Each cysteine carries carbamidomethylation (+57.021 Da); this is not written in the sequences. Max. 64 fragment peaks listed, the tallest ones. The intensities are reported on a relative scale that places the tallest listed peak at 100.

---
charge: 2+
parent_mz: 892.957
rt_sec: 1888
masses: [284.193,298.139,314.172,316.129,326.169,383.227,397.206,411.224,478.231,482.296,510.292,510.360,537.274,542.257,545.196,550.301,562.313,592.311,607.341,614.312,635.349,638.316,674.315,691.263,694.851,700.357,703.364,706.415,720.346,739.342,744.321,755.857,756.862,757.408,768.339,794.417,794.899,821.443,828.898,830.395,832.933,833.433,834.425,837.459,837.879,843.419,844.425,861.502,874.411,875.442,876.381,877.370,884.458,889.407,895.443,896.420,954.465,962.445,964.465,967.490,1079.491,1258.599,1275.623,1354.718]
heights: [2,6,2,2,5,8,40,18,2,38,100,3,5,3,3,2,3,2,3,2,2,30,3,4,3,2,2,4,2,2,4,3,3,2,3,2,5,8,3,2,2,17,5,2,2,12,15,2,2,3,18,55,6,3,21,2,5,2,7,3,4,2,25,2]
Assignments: {"y5": 562.313, "y8": 833.433, "y9": 964.465, "y10": 1079.491, "y12": 1275.623, "y12^2": 638.316, "y13^2": 694.851, "y15^2": 794.899, "y16^2": 843.419, "b3": 326.169, "b4": 397.206, "b5": 510.292, "b6": 607.341, "b7": 706.415, "b8": 821.443, "y12-NH3": 1258.599, "y16-H2O^2": 834.425, "a5": 482.296, "p-NH3^2": 884.458, "internal PEA": 298.139, "internal MPS": 316.129, "internal PEAL": 411.224}
Rank 1: VPEALPVDMPSSTVQSK (99%)
Monoisotopic mass: 1783.9026 Da
Bonds covered: 10 of 16
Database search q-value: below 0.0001
Residues the ladder does not order: P10-S12, T13-K17

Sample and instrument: Sample: Flavobacterium sp. F52. The sample: strain: DSM2064 (UW101); material: whole cells; medium: minimal A medium with xyloglucan. Cleavage enzyme: trypsin. MS/MS acquired on Orbitrap Fusion.